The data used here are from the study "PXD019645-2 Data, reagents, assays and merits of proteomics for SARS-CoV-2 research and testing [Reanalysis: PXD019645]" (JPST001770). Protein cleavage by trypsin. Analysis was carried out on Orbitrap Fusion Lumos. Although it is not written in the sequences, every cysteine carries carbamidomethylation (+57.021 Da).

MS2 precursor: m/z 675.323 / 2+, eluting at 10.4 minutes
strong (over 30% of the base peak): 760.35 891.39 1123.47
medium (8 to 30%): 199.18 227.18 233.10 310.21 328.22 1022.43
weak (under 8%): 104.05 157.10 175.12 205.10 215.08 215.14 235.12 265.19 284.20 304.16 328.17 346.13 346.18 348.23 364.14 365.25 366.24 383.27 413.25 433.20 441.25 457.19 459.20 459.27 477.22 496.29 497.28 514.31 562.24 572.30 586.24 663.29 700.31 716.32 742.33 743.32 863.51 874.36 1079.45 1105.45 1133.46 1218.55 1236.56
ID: LLTMMPTEEER
ID confidence: 99%
Mods: none | Molecular formula: C56H96N14O20S2 | Intensity explained: 90% | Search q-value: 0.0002 | Observed mass: 1348.631 Da
Explained peaks:
ion	m/z
imm(M)	104.05
y1	175.12
a2	199.18
int. TM-CO	205.10
int. TM-H2O	215.08
int. LT	215.14
b2	227.18
int. TM	233.10
y2	304.16
b3-H2O	310.21
int. LTM-H2O	328.17
b3	328.22
int. TMM-H2O	346.13
int. LTM	346.18
int. TMM	364.14
y3	433.20
b4-H2O	441.25
int. PTEE	457.19
int. LTMM	477.22
b5-H2O	572.30
int. PTEEE	586.24
y5	663.29
y6-H2O	742.33
y6-NH3	743.32
y6	760.35
y7-NH3	874.36
y7	891.39
y8	1022.43
y9	1123.47
y10-H2O	1218.55
y10	1236.56